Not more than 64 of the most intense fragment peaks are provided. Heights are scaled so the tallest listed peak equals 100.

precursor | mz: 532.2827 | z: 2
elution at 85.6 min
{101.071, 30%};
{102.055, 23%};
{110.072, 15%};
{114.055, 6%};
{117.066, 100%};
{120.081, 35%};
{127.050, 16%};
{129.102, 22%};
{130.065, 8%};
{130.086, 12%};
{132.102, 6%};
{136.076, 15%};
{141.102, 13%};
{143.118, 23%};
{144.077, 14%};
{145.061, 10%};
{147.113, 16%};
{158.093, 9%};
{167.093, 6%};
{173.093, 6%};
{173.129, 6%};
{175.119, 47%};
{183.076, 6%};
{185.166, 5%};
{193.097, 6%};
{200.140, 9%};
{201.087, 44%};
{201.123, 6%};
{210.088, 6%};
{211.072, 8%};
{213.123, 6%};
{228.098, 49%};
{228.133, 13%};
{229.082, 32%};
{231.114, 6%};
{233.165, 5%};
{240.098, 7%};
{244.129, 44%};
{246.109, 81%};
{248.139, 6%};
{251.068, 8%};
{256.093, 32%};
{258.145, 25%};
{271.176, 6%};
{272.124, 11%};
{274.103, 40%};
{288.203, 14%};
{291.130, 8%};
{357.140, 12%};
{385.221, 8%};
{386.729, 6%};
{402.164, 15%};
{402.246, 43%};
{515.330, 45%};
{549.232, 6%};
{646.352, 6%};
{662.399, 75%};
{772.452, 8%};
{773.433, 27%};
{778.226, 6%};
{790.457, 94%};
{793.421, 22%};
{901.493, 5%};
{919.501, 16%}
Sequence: [+57.0215]-SEQFINLR
How sure: 0.85
Alternatives: none of these (prob. 0.15)
Elemental formula: C46H74N14O15
Calculated monoisotopic mass: 1062.5458 Da
Precursor mass error: +4.7 ppm
Cleavages seen: 7 of 7
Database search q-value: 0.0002
Protein's organism: Homo sapiens
Observed mass: 1062.551 Da
Residues whose order the peaks leave open: none
Matched peaks:
- 101.07: imm Q
- 102.06: imm E
- 117.07: a1
- 120.08: imm F
- 145.06: b1
- 158.09: y1-NH3
- 175.12: y1
- 200.14: int IN-CO
- 228.13: int IN
- 246.11: a2
- 256.09: b2-H2O
- 271.18: y2-NH3
- 274.10: b2
- 288.20: y2
- 385.22: y3-NH3
- 402.16: b3
- 402.25: y3
- 515.33: y4
- 549.23: b4
- 662.40: y5
- 773.43: y6-NH3
- 790.46: y6
- 901.49: y7-H2O
- 919.50: y7

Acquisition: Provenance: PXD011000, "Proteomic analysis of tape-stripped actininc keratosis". The sample is from Homo sapiens. Sample conditions: material: skin stratum corneum (tape strip); clinical group: actinic keratosis lesion. Digestion enzyme: trypsin. Fragmentation was carried out by HCD, with Q Exactive as the instrument.